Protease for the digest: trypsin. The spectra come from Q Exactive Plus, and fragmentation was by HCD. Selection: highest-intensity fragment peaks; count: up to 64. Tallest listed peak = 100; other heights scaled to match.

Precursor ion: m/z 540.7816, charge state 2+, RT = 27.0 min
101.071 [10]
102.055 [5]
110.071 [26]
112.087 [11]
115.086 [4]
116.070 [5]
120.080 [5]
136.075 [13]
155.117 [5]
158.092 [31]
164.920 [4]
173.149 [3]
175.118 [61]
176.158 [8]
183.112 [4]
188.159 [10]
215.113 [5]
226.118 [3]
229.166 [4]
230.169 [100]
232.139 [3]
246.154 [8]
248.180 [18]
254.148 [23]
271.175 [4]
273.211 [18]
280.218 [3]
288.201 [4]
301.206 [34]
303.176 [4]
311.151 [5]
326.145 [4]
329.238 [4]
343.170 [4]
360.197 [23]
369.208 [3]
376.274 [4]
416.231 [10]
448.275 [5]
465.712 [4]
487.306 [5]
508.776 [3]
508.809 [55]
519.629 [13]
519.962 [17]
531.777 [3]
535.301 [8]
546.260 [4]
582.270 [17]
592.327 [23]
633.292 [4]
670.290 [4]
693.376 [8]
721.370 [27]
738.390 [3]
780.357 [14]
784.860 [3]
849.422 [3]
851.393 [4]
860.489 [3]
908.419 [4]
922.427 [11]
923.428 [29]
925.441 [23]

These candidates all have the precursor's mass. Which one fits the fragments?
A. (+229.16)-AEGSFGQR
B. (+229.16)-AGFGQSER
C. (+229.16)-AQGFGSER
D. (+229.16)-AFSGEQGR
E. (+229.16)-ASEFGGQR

D, that is, (+229.16)-AFSGEQGR.

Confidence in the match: almost certain
Identified fragments: 101.071 is immonium Q; 102.055 is immonium E; 112.087 is immonium R-17; 120.080 is immonium F; 158.092 is y1-17; 175.118 is y1; 215.113 is y2-17; 230.169 is cleaved tag; 232.139 is y2; 273.211 is a1; 301.206 is b1; 343.170 is y3-17; 360.197 is y3; 448.275 is b2; 531.777 is parent-18^2; 535.301 is b3; 546.260 is y5; 592.327 is b4; 633.292 is y6; 693.376 is a5; 721.370 is b5; 780.357 is y7; 849.422 is b6